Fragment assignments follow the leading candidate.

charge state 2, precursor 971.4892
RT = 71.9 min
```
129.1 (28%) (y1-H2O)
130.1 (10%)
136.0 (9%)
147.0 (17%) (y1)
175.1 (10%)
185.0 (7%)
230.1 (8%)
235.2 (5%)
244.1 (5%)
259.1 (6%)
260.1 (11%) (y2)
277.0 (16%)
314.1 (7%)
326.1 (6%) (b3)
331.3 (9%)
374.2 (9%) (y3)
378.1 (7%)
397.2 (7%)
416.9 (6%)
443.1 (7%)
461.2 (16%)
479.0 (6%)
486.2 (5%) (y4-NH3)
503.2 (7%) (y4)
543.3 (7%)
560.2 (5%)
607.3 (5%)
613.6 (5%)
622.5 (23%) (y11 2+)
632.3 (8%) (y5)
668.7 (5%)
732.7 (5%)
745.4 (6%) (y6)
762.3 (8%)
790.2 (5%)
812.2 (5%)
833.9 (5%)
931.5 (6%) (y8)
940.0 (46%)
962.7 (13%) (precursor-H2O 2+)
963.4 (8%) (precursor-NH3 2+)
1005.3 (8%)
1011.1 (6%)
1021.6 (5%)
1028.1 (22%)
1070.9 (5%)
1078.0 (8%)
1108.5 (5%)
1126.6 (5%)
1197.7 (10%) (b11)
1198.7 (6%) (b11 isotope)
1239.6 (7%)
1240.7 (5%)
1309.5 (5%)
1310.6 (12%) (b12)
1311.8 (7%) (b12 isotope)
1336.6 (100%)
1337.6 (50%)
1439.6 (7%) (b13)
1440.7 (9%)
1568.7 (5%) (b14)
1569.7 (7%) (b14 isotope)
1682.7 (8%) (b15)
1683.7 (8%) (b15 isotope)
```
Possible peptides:
* [Gln->pyro-Glu]-QLTEEDGVRSVIEENIK	very strong, 99%
Chemical formula: C82H136N22O32
Monoisotopic mass: 1940.9691 Da
Explained intensity: 31%
Protein match: Acetyl-CoA carboxylase 1 (Acaca, Q5SWU9)
Taxon: Mus musculus
Order not fixed by the main ion series: Q1-T3, E4-D6, G7-R9, S10-V11

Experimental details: Proteolytic enzyme: trypsin. Mass spectrometer: Orbitrap Fusion. Fragmentation method: HCD. Fragment m/z values are accurate only to about 0.5.